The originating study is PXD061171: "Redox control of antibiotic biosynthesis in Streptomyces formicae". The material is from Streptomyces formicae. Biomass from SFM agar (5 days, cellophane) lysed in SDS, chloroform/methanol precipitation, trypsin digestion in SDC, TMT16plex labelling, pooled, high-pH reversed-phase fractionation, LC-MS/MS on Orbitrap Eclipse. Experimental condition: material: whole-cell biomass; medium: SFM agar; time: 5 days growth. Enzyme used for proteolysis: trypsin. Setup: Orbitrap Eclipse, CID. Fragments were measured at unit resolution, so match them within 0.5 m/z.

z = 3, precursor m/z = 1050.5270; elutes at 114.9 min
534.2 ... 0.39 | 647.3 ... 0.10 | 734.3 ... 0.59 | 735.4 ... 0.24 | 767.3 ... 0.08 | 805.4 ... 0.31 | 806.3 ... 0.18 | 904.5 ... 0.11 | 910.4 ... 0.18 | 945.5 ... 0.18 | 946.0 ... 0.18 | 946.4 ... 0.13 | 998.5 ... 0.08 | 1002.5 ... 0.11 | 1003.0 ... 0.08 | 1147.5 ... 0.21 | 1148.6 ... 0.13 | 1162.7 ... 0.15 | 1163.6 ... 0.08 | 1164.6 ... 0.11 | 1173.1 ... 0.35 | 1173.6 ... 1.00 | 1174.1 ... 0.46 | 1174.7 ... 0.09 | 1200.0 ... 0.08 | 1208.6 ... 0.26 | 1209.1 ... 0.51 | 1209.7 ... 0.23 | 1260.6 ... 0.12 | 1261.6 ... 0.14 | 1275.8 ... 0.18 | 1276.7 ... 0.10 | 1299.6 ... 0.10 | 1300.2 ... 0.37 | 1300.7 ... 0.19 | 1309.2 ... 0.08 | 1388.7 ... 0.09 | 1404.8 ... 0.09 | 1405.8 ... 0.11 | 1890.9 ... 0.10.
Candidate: [TMTpro]-AGTELTDGLLEELDGALDQVASLDEDR 0.90
Modified residues: a TMTpro tag on the N-terminus; Monoisotopic mass: 3148.5584 Da; Share of listed intensity explained: 62%; Backbone bonds with an ion: 12 of 26; Source protein: NAD-specific glutamate dehydrogenase, large form (KY5_3163c, A0A291Q8Z4); Location: 749-775; Precursor neutral mass: 3148.559 Da; Stretches of unproven order: A1-L9, E12-D14, D18-Q19, D24-R27
Peak identities:
- 534.2: y4
- 647.3: y5
- 734.3: y6
- 805.4: y7
- 904.5: y8
- 1147.5: y10
- 1260.6: y11
- 1388.7: y13
- 1162.7: b9
- 1275.8: b10
- 1404.8: b11
- 910.4: b15²⁺
- 946.0: b16²⁺
- 1002.5: b17²⁺
- 1173.6: b20²⁺
- 1209.1: b21²⁺
- 1299.6: b23-H2O²⁺ or y24-H2O²⁺
- 735.4: y6 iso1
- 806.3: y7 iso1
- 1148.6: y10 iso1
- 1163.6: b9 iso1
- 1276.7: b10 iso1